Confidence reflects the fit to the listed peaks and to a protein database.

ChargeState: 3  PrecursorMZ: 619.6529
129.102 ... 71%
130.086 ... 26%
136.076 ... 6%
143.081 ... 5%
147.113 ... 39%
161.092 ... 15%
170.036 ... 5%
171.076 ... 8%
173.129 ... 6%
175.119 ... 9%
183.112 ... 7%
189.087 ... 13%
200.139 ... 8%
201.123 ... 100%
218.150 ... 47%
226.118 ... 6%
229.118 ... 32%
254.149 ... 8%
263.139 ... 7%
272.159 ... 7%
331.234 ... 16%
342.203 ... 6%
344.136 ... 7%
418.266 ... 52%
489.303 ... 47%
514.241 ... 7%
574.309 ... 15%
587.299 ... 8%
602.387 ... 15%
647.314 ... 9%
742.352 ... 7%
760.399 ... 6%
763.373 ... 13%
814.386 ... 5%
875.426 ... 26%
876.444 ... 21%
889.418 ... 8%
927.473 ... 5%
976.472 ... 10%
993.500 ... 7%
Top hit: DLLFRDDTKC[Trioxidation]LASIAK, 0.80; else anything else, 0.20
Observed mass: 1855.937 Da
Identified fragments:
- y1, 147.113
- y2, 218.150
- y3, 331.234
- y4, 418.266
- y5, 489.303
- y6, 602.387
- b2, 229.118
- b3, 342.203
- b6, 760.399
- b7, 875.426
- b8, 976.472
- y1-H2O, 129.102
- y1-NH3, 130.086
- y2-H2O, 200.139
- a2, 201.123
- internal LAS-H2O, 254.149
- internal LAS, 272.159

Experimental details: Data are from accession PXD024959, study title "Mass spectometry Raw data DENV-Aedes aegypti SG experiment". Organisms in this study: Aedes aegypti and Dengue virus. Cleaved with trypsin.